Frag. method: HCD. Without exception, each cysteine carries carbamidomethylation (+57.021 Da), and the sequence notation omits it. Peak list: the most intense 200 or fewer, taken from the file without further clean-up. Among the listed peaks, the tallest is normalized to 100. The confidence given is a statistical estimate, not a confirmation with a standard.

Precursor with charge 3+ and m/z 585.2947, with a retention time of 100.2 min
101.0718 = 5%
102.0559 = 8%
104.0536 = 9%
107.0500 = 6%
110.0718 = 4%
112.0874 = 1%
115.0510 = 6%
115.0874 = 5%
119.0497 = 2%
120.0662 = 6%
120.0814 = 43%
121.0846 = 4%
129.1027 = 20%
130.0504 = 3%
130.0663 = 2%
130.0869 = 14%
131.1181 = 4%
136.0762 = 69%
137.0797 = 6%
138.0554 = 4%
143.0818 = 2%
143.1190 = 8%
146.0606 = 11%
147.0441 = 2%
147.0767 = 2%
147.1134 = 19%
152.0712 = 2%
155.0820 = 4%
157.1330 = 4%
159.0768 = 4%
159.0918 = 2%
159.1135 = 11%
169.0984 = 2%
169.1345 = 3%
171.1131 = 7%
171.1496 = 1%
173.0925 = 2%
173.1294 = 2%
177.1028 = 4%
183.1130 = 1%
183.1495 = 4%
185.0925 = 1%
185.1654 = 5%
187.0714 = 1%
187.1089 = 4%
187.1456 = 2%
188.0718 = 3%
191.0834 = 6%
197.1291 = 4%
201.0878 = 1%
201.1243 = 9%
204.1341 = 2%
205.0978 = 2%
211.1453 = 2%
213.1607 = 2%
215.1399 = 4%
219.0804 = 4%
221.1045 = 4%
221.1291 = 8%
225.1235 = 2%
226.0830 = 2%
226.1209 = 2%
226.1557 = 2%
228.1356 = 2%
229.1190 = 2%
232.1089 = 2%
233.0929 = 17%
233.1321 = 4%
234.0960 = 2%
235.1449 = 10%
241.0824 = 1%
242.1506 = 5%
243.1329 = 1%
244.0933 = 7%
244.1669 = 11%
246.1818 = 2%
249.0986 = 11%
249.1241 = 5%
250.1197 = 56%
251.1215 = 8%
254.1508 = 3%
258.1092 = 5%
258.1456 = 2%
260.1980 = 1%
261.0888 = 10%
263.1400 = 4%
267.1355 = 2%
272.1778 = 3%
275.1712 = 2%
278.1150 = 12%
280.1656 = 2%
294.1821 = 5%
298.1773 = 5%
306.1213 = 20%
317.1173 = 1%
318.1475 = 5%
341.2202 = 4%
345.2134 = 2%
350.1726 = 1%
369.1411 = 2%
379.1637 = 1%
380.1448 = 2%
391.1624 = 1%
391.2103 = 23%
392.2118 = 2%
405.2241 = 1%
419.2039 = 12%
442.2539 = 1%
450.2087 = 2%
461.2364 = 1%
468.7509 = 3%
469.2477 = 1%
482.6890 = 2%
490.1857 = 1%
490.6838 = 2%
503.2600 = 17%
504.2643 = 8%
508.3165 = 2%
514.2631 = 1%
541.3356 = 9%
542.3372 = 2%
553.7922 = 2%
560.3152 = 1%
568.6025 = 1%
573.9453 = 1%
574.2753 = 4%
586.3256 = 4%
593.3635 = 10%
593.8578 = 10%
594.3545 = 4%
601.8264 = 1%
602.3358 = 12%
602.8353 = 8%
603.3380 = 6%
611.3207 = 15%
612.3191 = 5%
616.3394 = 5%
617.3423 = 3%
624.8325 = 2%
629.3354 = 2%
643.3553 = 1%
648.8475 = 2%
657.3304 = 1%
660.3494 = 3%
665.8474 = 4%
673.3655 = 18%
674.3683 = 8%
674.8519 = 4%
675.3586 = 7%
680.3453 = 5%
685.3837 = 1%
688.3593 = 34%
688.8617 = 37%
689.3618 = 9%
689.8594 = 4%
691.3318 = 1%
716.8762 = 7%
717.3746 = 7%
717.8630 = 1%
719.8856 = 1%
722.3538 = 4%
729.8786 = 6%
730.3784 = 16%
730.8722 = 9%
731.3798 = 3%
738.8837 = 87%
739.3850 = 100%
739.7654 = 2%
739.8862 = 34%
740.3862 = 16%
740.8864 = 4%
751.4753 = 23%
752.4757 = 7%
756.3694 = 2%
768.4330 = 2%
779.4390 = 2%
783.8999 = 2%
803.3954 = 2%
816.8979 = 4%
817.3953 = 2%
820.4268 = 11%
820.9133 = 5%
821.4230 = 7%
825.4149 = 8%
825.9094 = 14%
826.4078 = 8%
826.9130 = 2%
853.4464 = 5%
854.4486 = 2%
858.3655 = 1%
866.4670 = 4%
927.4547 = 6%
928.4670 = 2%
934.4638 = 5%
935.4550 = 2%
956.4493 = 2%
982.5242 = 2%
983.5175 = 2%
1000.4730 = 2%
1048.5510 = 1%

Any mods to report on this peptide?
No modification to report.

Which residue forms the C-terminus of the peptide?
Q (glutamine).

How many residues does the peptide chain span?
It contains 15 residues.

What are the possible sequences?
NYTGDRLNFGLAREQ
Posterior probability: 0.99

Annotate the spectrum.
739.3850,y13(2+) M+1
738.8837,y13(2+)
136.0762,imm. Y
250.1197,a2
120.0814,imm. F
688.8617,y12(2+) M+1
688.3593,y12(2+)
739.8862,y13(2+) M+2
673.3655,y6
503.2600,y4
730.3784,y13-NH3(2+)
740.3862,y13(2+) M+3
278.1150,b2
602.3358,y10(2+)
820.4268,y7
261.0888,b2-NH3
689.3618,y12(2+) M+2
674.3683,y6 M+1
602.8353,y10(2+) M+1
102.0559,imm. E
251.1215,a2 M+1
504.2643,y4 M+1
821.4230,y7 M+1
729.8786,y13-H2O(2+)
137.0797,imm. Y M+1
603.3380,y10(2+) M+2
616.3394,y5
242.1506,int GLA
101.0718,imm. Q
258.1092,y2-H2O
121.0846,imm. F M+1
689.8594,y12(2+) M+3
130.0504,y1-NH3
617.3423,y5 M+1
147.0767,y1
379.1637,b3
112.0874,imm. R-NH3

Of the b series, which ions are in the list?
b2 and b3.

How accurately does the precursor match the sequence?
The calculated m/z is 585.2921, so the error is +4.5 ppm.

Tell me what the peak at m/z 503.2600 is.
The ion y4 gives the peak at m/z 503.2600; it corresponds to the last 4 residues (AREQ), charge 1+.

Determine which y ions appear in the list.
y1, y4, y5, y6, y7, y10, y12 and y13.